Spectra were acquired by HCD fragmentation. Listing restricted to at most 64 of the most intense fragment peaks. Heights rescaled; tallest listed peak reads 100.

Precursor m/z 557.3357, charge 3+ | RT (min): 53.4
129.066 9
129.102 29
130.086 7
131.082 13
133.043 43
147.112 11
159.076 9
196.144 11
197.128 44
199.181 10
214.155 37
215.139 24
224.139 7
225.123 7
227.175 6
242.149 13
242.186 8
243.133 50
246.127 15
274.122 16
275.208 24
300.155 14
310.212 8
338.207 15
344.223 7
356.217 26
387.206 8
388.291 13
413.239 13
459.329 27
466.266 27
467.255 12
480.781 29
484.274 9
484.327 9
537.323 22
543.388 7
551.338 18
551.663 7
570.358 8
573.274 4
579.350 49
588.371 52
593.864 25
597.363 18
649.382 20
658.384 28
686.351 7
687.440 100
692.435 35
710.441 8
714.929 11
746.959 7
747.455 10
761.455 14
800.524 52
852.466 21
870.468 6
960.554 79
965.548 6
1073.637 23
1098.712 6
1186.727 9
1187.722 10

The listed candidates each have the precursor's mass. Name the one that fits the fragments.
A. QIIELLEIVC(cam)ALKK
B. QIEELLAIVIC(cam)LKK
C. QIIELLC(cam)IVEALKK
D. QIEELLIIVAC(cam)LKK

Best fit: C
Matching b and y ions: 16 for A, 5 for B, 21 for C and 5 for D.

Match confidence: 99%
Fragment annotation: {"y1": 147.112, "y2": 275.208, "y3": 388.291, "y4": 459.329, "y5": 588.371, "y6": 687.440, "y6^2+": 344.223, "y7": 800.524, "y8": 960.554, "y8^2+": 480.781, "y9": 1073.637, "y9^2+": 537.323, "y10": 1186.727, "y10^2+": 593.864, "y11^2+": 658.384, "y12^2+": 714.929, "b2": 242.149, "b4": 484.274, "b5": 597.363, "b6": 710.441, "b7": 870.468, "y1-H2O": 129.102, "y1-NH3": 130.086, "y5-H2O": 570.358, "y11-H2O^2+": 649.382, "b2-H2O": 224.139, "b2-NH3": 225.123, "b3-NH3": 338.207, "b4-H2O": 466.266, "b5-H2O": 579.350, "b6-H2O": 692.435, "b7-H2O": 852.466, "b8-H2O": 965.548, "a2": 214.155, "precursor-NH3^3+": 551.663, "internal II-CO": 199.181, "internal IE-CO": 215.139, "internal II": 227.175, "internal LK": 242.186, "internal IE": 243.133, "internal LC(cam)-CO": 246.127, "internal LC(cam)": 274.122, "internal VEA": 300.155, "internal IIE": 356.217, "internal LLC(cam)": 387.206, "internal IVEA": 413.239, "imm C(cam)": 133.043, "y10 13C": 1187.722}